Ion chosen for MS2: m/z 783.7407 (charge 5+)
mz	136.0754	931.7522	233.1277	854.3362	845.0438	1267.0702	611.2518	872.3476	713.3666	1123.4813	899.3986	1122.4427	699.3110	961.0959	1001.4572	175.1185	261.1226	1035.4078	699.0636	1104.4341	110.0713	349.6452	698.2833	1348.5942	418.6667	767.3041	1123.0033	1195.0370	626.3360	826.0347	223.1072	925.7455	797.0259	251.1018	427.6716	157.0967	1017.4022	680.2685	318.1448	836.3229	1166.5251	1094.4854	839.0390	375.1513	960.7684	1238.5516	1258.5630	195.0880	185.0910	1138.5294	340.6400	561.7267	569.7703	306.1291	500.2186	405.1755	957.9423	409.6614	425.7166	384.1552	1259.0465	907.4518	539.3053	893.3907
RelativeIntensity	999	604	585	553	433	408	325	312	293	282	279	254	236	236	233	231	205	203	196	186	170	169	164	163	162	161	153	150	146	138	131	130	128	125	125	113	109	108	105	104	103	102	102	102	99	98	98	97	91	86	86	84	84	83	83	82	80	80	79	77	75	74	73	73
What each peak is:
175.1185	y1 +R
539.3053	y5
626.3360	y6 +S
713.3666	y7 +S
425.7166	y8^2 +H
907.4518	y9 +G
1138.5294	y12 +SGS
569.7703	y12^2
957.9423	y19^2
1001.4572	y20^2 +S
1123.0033	y22^2 +GW
1166.5251	y23^2 +S
1195.0370	y24^2 +G
797.0259	y24^3
1238.5516	y25^2 +S
826.0347	y25^3
1267.0702	y26^2 +G
845.0438	y26^3
1348.5942	y27^2 +Y
899.3986	y27^3
931.7522	y28^3 +P
960.7684	y29^3 +S
195.0880	b2 +HG
611.2518	b7
306.1291	b7^2
698.2833	b8 +S
349.6452	b8^2
872.3476	b10 +SS
1035.4078	b11 +Y
1122.4427	b12 +S
561.7267	b12^2
680.2685	b8-H2O
340.6400	b8-H2O^2
767.3041	b9-H2O
384.1552	b9-H2O^2
854.3362	b10-H2O
427.6716	b10-H2O^2
1017.4022	b11-H2O
1104.4341	b12-H2O
157.0967	internal SP-CO
185.0910	internal SP
223.1072	internal SY-CO
233.1277	internal PY-CO
251.1018	internal SY
261.1226	internal PY
318.1448	internal PYG
405.1755	internal SPYG
110.0713	immonium H
136.0754	immonium Y
961.0959	y29^3 isotope
Likeliest peptide: HGSGSGQSSSYSPYGSGSGWSSSRGPYESGSGHSSGLGHR (near certain)
Mods: none | Elemental formula: C161H232N54O62 | Backbone bonds with an ion: 21 of 39 | Protein: Hornerin (HRNR, Q86YZ3) | Residues: 2424-2463 | Observed mass: 3913.667 Da

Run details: Sample from Homo sapiens. Recorded for this sample: material: breast tumour tissue (FFPE) spiked with super-SILAC mix. Digestion: trypsin. Peptides were fragmented with HCD.